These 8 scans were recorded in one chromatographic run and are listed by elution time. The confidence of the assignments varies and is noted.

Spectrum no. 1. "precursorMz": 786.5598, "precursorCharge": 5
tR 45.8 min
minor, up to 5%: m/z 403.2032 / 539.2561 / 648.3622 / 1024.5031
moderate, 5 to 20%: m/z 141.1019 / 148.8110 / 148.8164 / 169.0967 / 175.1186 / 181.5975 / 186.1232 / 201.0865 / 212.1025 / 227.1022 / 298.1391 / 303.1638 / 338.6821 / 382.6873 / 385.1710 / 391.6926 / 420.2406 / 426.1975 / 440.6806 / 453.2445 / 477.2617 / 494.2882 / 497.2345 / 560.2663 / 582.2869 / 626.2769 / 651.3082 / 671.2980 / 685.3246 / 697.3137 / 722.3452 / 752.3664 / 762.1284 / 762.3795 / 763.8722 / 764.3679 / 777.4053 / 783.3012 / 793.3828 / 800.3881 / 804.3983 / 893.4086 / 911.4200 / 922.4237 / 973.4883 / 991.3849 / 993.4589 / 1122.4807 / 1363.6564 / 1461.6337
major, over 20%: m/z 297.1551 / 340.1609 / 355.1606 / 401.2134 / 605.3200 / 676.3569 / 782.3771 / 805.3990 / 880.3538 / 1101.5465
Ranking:
- (+304.21)-DGQAEPAQPEQAAEAPAESSAQPNQLEPGASS(+79.97)PER - 75%
- (+304.21)-DGQAEPAQPEQAAEAPAESSAQPNQLEPGAS(+79.97)SPER - 15%
Ion assignments (top candidate): b5+ (805.3990), y8-H3PO4+ (782.3771), y8+ (880.3538), b3+ (605.3200), b4+ (676.3569), b8+ (1101.5465), int. PAQ (297.1551), int. QPN (340.1609), y3+ (401.2134), int. QPE (355.1606), int. AEP (298.1391), y8++ (440.6806), int. QAEP (426.1975), int. PEQAA (497.2345), int. PA (169.0967), int. AE (201.0865), b7+ (973.4883), int. PEQAAE (626.2769), a5+ (777.4053), int. PNQLE (582.2869), b1+ (420.2406), int. EP (227.1022), int. PN (212.1025), y9-H3PO4+ (911.4200), y9-H2O+ (991.3849), int. PA-CO (141.1019), y13-H3PO4+ (1363.6564), y13+ (1461.6337), b2+ (477.2617), y1+ (175.1186), y7+ (783.3012), y7-H3PO4+ (685.3246), int. PNQL (453.2445), int. PAQPEQ (651.3082), y10+ (1122.4807), int. PAES (385.1710), y8-H3PO4++ (391.6926), y10-H3PO4+ (1024.5031), a4+ (648.3622)

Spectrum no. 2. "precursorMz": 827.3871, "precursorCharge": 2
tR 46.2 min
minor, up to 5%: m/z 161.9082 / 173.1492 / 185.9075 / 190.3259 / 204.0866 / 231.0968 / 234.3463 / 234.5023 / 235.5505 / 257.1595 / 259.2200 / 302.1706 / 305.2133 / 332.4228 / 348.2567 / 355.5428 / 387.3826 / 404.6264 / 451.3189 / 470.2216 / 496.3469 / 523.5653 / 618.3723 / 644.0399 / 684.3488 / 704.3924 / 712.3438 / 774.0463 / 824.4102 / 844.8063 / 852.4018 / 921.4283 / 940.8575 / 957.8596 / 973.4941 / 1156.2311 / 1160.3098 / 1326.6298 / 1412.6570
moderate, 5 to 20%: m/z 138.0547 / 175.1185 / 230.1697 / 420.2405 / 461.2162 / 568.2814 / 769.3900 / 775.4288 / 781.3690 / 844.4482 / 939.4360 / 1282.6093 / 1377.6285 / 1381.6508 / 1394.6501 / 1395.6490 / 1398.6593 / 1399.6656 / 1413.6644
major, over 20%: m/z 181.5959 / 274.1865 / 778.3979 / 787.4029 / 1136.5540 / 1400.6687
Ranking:
- (+304.21)-DYES(+79.97)ASLTEVR - 99%
Elemental formula: C61[13C]7H110N15[15N]2O28P; Intensity explained: 45%; Cleavages seen: 6 of 10
Ion assignments: prec-H3PO4++ (778.3979), y10-H3PO4+ (1136.5540), y2+ (274.1865), b1+ (420.2405), y1+ (175.1185), y8-H3PO4+ (844.4482), y7+ (775.4288), b6-H3PO4+ (939.4360), b4-H3PO4+ (781.3690), b9-H3PO4+ (1282.6093), y2-NH3+ (257.1595), a3+ (684.3488), y9-H3PO4+ (973.4941), y6+ (704.3924), b3+ (712.3438), b5-H3PO4+ (852.4018), whole tag (305.2133), int. TE (231.0968), int. SLT (302.1706)

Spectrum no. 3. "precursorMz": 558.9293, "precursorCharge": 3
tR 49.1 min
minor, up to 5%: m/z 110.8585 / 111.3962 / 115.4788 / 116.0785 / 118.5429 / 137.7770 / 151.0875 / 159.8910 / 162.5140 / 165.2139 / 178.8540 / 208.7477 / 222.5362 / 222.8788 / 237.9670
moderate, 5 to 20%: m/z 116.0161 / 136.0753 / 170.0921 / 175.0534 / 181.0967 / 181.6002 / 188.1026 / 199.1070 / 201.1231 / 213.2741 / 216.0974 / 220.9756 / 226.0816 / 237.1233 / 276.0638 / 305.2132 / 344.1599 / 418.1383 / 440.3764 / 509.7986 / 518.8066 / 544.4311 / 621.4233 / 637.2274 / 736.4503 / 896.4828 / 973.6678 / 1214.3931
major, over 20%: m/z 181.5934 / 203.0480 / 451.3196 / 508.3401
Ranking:
- (+42.01)-C(+57.02)NTPTYC(+57.02)DLGK(+304.21) - 99%
Elemental formula: C64[13C]7H112N16[15N]2O24S2; Intensity explained: 59%; Cleavages seen: 7 of 10
Ion assignments: y2+ (508.3401), b1+ (203.0480), y1+ (451.3196), b3+ (418.1383), immonium Y (136.0753), int. PTYC(+57.02)D (637.2274), y4+ (736.4503), int. TP-H2O (181.0967), int. NT (216.0974), int. C(+57.02)D (276.0638), whole tag (305.2132), a1+ (175.0534), int. TP (199.1070), int. NT-CO (188.1026), y3+ (621.4233), y5+ (896.4828)

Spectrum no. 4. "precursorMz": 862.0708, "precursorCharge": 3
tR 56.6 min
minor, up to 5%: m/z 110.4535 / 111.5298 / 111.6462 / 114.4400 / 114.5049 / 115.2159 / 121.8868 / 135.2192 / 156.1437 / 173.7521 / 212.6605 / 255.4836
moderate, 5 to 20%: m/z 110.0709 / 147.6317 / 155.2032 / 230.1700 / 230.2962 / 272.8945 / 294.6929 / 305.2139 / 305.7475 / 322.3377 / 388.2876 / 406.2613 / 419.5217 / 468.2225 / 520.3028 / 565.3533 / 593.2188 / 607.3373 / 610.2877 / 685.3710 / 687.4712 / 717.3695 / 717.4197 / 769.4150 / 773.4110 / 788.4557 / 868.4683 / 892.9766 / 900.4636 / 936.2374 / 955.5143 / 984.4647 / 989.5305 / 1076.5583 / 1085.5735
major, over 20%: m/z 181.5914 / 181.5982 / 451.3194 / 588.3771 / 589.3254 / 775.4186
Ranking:
- (+304.21)-TNS(+79.97)PSIS(+79.97)PSM(+15.99)LSNAEHK(+304.21) - 80%
- (+304.21)-TNSPS(+79.97)IS(+79.97)PSM(+15.99)LSNAEHK(+304.21) - 15%
Ion assignments (top candidate): b3-H3PO4+ (589.3254), y1+ (451.3194), y2+ (588.3771), y3+ (717.4197), y10-CH4SO++ (685.3710), y6+ (989.5305), y2++ (294.6929), b1+ (406.2613), b2+ (520.3028), y14-H3PO4++ (900.4636), y4+ (788.4557), b5-H3PO4+ (773.4110), whole tag (305.2139), y10++ (717.3695), b6+ (984.4647), immonium H (110.0709)

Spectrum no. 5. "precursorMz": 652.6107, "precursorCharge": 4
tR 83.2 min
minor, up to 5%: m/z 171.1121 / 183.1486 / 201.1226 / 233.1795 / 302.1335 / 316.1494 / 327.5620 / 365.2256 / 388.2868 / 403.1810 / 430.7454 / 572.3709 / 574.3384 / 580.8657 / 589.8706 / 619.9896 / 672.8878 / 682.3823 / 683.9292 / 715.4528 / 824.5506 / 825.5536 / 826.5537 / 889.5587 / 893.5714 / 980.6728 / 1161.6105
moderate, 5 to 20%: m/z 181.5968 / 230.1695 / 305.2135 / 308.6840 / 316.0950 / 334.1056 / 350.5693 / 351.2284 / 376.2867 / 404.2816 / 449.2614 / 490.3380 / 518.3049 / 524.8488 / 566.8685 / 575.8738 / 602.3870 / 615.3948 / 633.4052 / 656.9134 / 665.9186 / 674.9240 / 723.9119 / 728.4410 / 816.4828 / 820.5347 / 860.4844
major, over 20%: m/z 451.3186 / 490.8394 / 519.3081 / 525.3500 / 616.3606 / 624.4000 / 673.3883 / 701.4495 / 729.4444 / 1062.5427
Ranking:
- (+304.21)-VDPIMSDVTPTS(+79.97)PK(+304.21)K(+304.21) - 99%
Elemental formula: C94[13C]21H195N20[15N]6O36PS; Intensity explained: 73%; Cleavages seen: 11 of 14
Ion assignments: b4+ (729.4444), b2+ (519.3081), b3+ (616.3606), y3++ (490.8394), y4-H3PO4++ (525.3500), y6++ (673.3883), y6-H3PO4++ (624.4000), b7+ (1062.5427), a4+ (701.4495), y1+ (451.3186), b1+ (404.2816), b5+ (860.4844), y7-H3PO4++ (674.9240), int. MSD (334.1056), y5-H3PO4++ (575.8738), y6+++ (449.2614), int. MSD-H2O (316.0950), whole tag (305.2135), a1+ (376.2867), y7++ (723.9119), int. VT (201.1226), y3+ (980.6728), int. SDVT (403.1810), int. DVT (316.1494), y4++ (574.3384), y3+++ (327.5620), int. SDV (302.1335), b8+ (1161.6105)

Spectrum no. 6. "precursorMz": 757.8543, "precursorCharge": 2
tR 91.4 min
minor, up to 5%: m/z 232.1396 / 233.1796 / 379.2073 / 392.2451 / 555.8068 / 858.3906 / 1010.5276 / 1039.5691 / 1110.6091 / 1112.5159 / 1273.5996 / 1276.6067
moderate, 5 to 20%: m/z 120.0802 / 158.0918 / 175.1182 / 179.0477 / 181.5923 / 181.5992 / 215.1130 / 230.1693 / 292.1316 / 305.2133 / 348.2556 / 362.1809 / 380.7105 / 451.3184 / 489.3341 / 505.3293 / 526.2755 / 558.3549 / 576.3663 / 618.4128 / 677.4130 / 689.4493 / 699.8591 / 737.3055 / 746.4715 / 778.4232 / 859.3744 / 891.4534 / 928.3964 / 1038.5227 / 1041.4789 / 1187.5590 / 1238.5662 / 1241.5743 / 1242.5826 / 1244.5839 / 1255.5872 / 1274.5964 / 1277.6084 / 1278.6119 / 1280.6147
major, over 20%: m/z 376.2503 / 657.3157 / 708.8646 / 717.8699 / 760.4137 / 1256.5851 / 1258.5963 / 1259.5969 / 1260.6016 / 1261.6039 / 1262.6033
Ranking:
- (+304.21)-AIS(+79.97)SDMFFGR - 85%
- (+304.21)-AISS(+79.97)DMFFGR - 15%
Elemental formula: C58[13C]7H101N14[15N]2O21PS; Intensity explained: 42%; Cleavages seen: 8 of 9
Ion assignments (top candidate): prec-H3PO4++ (708.8646), y5+ (657.3157), b5-H3PO4+ (760.4137), b1+ (376.2503), immonium F (120.0802), b6-H3PO4+ (891.4534), y1+ (175.1182), y9-H3PO4+ (1041.4789), y7+ (859.3744), y3-NH3+ (362.1809), b7-H3PO4+ (1038.5227), y8-H3PO4+ (928.3964), whole tag (305.2133), a1+ (348.2556), y4+ (526.2755), b3-H3PO4+ (558.3549), b2+ (489.3341), y1-NH3+ (158.0918), y2-NH3+ (215.1130), y2+ (232.1396), y3+ (379.2073), b5+ (858.3906)

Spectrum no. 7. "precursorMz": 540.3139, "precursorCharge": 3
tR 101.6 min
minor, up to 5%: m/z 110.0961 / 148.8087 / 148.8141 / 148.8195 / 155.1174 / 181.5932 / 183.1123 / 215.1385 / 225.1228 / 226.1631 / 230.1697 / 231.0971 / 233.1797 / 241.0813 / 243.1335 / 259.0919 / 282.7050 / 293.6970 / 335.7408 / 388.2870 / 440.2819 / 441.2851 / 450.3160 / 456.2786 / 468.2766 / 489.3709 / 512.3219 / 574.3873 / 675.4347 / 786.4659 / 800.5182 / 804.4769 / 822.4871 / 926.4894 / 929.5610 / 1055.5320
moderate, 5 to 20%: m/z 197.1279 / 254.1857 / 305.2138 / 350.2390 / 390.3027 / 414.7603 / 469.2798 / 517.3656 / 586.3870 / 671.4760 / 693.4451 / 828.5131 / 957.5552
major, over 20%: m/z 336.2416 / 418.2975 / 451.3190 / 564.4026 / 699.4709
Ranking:
- (+304.21)-LVS(+79.97)LEELK(+304.21) - 99%
Elemental formula: C58[13C]14H126N11[15N]4O23P; Intensity explained: 57%; Cleavages seen: 6 of 7
Ion assignments: y1+ (451.3190), b1+ (418.2975), y2+ (564.4026), b4-H3PO4+ (699.4709), b3-H3PO4+ (586.3870), b5-H3PO4+ (828.5131), b6-H3PO4+ (957.5552), b2+ (517.3656), y3+ (693.4451), whole tag (305.2138), a1+ (390.3027), y3-H2O+ (675.4347), int. EE-H2O (241.0813), int. EE (259.0919), int. LE-CO (215.1385), y4-H2O+ (804.4769), y2++ (282.7050), y1++ (226.1631), b5+ (926.4894), y4+ (822.4871), b6+ (1055.5320), int. LE-H2O (225.1228), a2+ (489.3709), int. LE (243.1335), int. EE-CO (231.0971)

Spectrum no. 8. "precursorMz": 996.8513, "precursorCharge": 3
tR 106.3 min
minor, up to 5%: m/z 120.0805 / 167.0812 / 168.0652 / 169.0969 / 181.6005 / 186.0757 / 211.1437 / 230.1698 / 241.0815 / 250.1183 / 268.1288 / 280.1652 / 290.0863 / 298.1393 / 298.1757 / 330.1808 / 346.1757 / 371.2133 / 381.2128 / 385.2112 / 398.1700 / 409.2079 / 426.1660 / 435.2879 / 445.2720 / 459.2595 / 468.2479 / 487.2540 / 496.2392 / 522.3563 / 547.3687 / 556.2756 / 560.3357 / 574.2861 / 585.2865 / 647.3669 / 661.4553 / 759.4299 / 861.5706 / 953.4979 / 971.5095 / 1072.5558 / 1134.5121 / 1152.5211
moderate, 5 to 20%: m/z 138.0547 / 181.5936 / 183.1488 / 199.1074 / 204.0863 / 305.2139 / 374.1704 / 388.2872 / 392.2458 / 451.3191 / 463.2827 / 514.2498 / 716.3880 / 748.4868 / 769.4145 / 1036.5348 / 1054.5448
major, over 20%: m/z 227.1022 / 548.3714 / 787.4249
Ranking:
- (+304.21)-SAPSS(+79.97)APSTPLSTDAPEFLSIPK(+304.21) - 75%
- (+304.21)-SAPSSAPST(+79.97)PLSTDAPEFLSIPK(+304.21) - 10%
- (+304.21)-SAPSSAPS(+79.97)TPLSTDAPEFLSIPK(+304.21) - 10%
Ion assignments (top candidate): y2+ (548.3714), b6-H3PO4+ (787.4249), int. PE (227.1022), b2+ (463.2827), y1+ (451.3191), int. PEF (374.1704), int. TP (199.1074), b5-H3PO4+ (716.3880), b1+ (392.2458), int. PLSTD (514.2498), y4+ (748.4868), int. PL-CO (183.1488), whole tag (305.2139), b9-H3PO4+ (1072.5558), y3+ (661.4553), immonium F (120.0805), int. PL (211.1437), b9-H2O+ (1152.5211), int. PLS (298.1757), b4+ (647.3669), int. PEFL (487.2540), y5+ (861.5706), int. PLS-H2O (280.1652), int. PLSTDA (585.2865), b2-H2O+ (445.2720), a2+ (435.2879), int. PEFLS (574.2861), b8-H3PO4+ (971.5095), b3+ (560.3357), int. APE (298.1393), int. AP (169.0969)

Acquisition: Species: Mus musculus. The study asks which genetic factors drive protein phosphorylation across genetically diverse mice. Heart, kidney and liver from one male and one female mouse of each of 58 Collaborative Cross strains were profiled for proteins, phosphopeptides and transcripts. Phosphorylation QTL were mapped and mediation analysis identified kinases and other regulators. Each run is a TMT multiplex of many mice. Urea lysis, reduction/alkylation, Lys-C/trypsin digestion, TMT16plex (heart, kidney) or TMT11plex (liver) labelling with pooled reference channel, Fe-NTA phosphopeptide enrichment; nanoLC on Orbitrap Eclipse/Lumos, SPS-MS3, FAIMS. Proteins were proteolysed with trypsin. Fragmentation mode: HCD.